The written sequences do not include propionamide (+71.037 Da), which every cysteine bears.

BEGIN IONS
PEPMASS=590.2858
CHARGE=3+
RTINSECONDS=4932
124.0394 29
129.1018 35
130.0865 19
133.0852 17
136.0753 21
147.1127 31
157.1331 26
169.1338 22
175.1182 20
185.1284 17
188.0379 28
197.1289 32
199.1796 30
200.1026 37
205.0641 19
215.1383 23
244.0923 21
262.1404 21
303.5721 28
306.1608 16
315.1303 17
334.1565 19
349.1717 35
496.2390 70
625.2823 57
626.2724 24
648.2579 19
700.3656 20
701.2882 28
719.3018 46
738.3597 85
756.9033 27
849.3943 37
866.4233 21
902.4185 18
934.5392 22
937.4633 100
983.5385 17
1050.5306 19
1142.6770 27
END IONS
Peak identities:
937.4633	y8
738.3597	y6
496.2390	y4
625.2823	y5
719.3018	b7
849.3943	y7-NH3
200.1026	QA internal
129.1018	y1-H2O
349.1717	y3
147.1127	y1
701.2882	b7-H2O
157.1331	AL-CO internal
866.4233	y7
262.1404	y2
244.0923	DQ internal
205.0641	b2
130.0865	y1-NH3
315.1303	DQA internal
185.1284	AL internal
Sequences that fit:
1) GM[Oxidation]SIDQALAQLEFSDK (confident)
Chemical formula: C75H121N19O28S; Error: +0.4 ppm; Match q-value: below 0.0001; Protein match: Large ribosomal subunit protein uL22m (MRPL22, Q3SZX5); Protein positions: 88-103; Organism: Bos taurus; Neutral mass: 1767.836 Da; Residues whose order the peaks leave open: G1-M2, S3-A7

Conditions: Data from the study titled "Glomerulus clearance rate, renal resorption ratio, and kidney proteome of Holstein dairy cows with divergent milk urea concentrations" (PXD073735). Sample source (organism): Bos taurus. Sample details: strain: German Holstein; material: kidney cortex and medulla; medium: total mixed ration, 15% crude protein. Cleavage enzyme: trypsin. The experiment used Q Exactive HF as its mass spectrometer.